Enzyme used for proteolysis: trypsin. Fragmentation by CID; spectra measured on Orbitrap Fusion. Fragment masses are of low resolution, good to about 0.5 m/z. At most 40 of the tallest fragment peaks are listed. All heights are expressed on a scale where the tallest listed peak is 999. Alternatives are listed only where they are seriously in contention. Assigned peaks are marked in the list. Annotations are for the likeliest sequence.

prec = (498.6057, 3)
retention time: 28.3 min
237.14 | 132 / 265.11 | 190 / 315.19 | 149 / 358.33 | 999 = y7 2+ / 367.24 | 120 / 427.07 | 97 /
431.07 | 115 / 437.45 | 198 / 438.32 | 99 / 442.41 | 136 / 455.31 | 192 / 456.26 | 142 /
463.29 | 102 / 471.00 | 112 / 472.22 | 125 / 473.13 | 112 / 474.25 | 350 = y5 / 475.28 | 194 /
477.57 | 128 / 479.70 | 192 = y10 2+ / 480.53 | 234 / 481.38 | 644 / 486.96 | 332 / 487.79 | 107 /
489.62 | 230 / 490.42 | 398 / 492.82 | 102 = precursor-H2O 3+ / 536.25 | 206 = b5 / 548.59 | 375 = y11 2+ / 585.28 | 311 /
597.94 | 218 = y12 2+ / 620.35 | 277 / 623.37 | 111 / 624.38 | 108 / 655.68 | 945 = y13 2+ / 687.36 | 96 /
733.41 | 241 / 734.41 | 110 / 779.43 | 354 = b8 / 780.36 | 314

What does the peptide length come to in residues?
15 residues long.

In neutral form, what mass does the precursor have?
(m/z − 1.00728) × 3 = 1492.795 Da.

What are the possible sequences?
ALDVHAGDLKGNGAR (0.99)

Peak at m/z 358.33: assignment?
Identity of m/z 358.33: y7 2+ - the last 7 residues (LKGNGAR), charge 2+.

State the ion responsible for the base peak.
For m/z 358.33, the assignment is y7 2+: the last 7 residues (LKGNGAR), charge 2+.

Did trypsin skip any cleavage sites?
The peptide has 1, after K10.

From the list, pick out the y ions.
y5, y7, y10, y11, y12 and y13.